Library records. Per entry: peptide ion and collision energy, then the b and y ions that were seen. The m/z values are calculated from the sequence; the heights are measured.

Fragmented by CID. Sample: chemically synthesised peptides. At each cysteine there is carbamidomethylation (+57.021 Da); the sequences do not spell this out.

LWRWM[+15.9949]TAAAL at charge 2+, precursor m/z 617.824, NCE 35
552.276; 100 b9^2
468.242; 72 y8^2
516.758; 37 b8^2
1032.508; 26 b8
481.239; 18 b7^2
456.272; 14 b3
961.471; 12 b7
561.282; 11 y9^2
789.386; 11 b5
203.139; 7 y2
593.296; 7 y6
1103.546; 7 b9
345.213; 5 y4
446.261; 5 y5
779.376; 5 y7
890.434; 5 b6
935.477; 5 y8
274.176; 4 y3
300.171; 4 b2
445.721; 2 b6^2
642.351; 2 b4

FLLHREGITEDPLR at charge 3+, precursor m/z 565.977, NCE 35
718.386; 100 y12^2
656.338; 56 b11^2
385.256; 47 y3
661.844; 45 y11^2
730.373; 16 y6
593.315; 13 y10^2
261.160; 12 b2
483.780; 12 b8^2
500.283; 8 y4
427.238; 7 b7^2
534.303; 7 b9^2
629.325; 7 y5
598.825; 6 b10^2
774.928; 6 y13^2
511.303; 4 b4
761.407; 3 b13^2
966.552; 3 b8
175.119; 2 y1
365.690; 2 y6^2
398.727; 2 b6^2
667.404; 2 b5
704.865; 2 b12^2
853.468; 2 b7
900.479; 2 y8
374.244; 1 b3

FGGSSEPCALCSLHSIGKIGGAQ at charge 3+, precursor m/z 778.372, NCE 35
884.945; 100 y17^2
992.983; 16 y19^2
949.467; 10 y18^2
1094.020; 6 b22^2
664.343; 4 y13^2
1036.499; 4 y20^2
1065.009; 4 y21^2
565.225; 3 b6
630.357; 3 y7
720.885; 3 y14^2
756.404; 3 y15^2
830.473; 3 y9
836.419; 3 y16^2
484.270; 2 y10^2
743.441; 2 y8
584.328; 1 y12^2
967.532; 1 y10

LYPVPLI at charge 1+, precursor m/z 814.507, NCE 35
538.360; 100 y5
342.239; 72 y3
683.413; 70 b6
473.276; 26 b4
570.329; 12 b5
374.207; 9 b3
701.423; 9 y6
277.155; 4 b2
441.307; 4 y4
245.186; 2 y2

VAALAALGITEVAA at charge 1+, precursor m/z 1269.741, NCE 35
1109.656; 100 b12
1180.694; 75 b13
1010.588; 28 b11
780.498; 21 b9
667.414; 7 b8
610.392; 4 b7
881.545; 4 b10
1170.673; 3 y13
497.308; 1 b6

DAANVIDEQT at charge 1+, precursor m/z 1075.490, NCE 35
956.432; 100 b9
828.373; 47 b8
584.304; 18 b6
471.220; 12 b5
699.331; 12 b7
605.278; 7 y5
818.389; 6 y7
889.426; 6 y8
704.346; 3 y6
372.151; 2 b4

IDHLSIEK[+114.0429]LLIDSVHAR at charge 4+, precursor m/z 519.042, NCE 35
455.759; 100 y8^2
512.301; 82 y9^2
399.217; 70 y7^2
422.582; 50 y10^3
654.025; 47 y16^3
582.325; 43 b9^2
684.342; 38 y6
383.215; 37 y3
638.867; 34 b10^2
285.161; 28 y5^2
633.370; 28 y10^2
503.291; 27 y12^3
615.683; 27 y15^3
808.420; 27 b7
679.377; 22 b6
797.426; 21 y7
569.315; 19 y5
569.997; 18 y14^3
342.675; 17 y6^2
465.597; 14 y11^3
566.293; 14 b5
482.283; 13 y4
697.891; 13 y11^2
797.949; 13 y13^2
366.177; 12 b3
610.004; 12 b15^3
752.922; 12 b12^2
479.261; 11 b4
532.302; 11 y13^3
695.409; 11 b11^2
229.118; 10 b2
246.156; 10 y2
502.284; 10 b12^3
192.111; 8 y3^2
525.783; 7 b8^2
796.438; 7 b13^2
404.714; 5 b7^2
564.317; 5 b14^3
175.119; 3 y1
183.592; 3 b3^2
241.645; 3 y4^2
341.870; 3 y9^3
531.294; 3 b13^3
754.433; 3 y12^2
910.510; 3 y8
1050.558; 3 b8
340.192; 2 b6^2
388.552; 2 b9^3
426.247; 2 b10^3
854.491; 2 y14^2
304.175; 1 y8^3
350.857; 1 b8^3
845.972; 1 b14^2
923.021; 1 y15^2
1163.642; 1 b9

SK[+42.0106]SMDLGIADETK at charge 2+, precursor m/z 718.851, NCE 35
1179.556; 100 y11
733.373; 55 y7
563.267; 49 y5
1092.524; 27 y10
961.484; 26 y9
846.457; 25 y8
258.145; 23 b2
874.434; 23 b8
492.230; 20 y4
345.177; 13 b3
676.351; 13 y6
704.328; 13 b6
591.244; 12 b5
945.471; 9 b9
1060.498; 6 b10
1189.541; 6 b11
377.203; 5 y3
248.160; 4 y2
761.350; 4 b7
1290.588; 3 b12
476.217; 2 b4
675.334; 2 y12^2

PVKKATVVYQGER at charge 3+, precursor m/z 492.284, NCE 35
652.305; 100 y5
362.739; 73 b7^2
361.183; 51 y3
412.274; 46 b8^2
639.862; 29 y11^2
724.472; 29 b7
557.835; 28 b10^2
751.373; 23 y6
453.318; 20 b4
326.656; 19 y5^2
689.396; 15 y12^2
313.205; 14 b6^2
625.403; 14 b6
823.540; 13 b8
175.119; 12 y1
650.867; 12 b12^2
376.190; 9 y6^2
575.814; 9 y10^2
304.162; 7 y2
197.128; 5 b2
476.248; 5 y8^2
586.345; 5 b11^2
425.725; 4 y7^2
325.223; 3 b3
524.355; 3 b5
181.095; 2 y3^2
245.124; 2 y4^2
850.442; 2 y7
986.603; 2 b9
227.163; 1 b4^2
511.767; 1 y9^2
1022.527; 1 y9

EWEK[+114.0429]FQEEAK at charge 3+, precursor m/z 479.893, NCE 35
604.294; 100 y5
376.185; 77 y6^2
497.254; 58 y7^2
218.150; 33 y2
302.650; 29 y5^2
751.362; 26 y6
347.193; 23 y3
561.775; 21 y8^2
417.693; 20 b5^2
147.113; 8 y1
238.621; 4 y4^2
610.765; 3 b8^2
646.283; 3 b9^2
445.172; 2 b3
476.235; 2 y4
654.815; 2 y9^2
316.129; 1 b2
546.243; 1 b7^2
834.378; 1 b5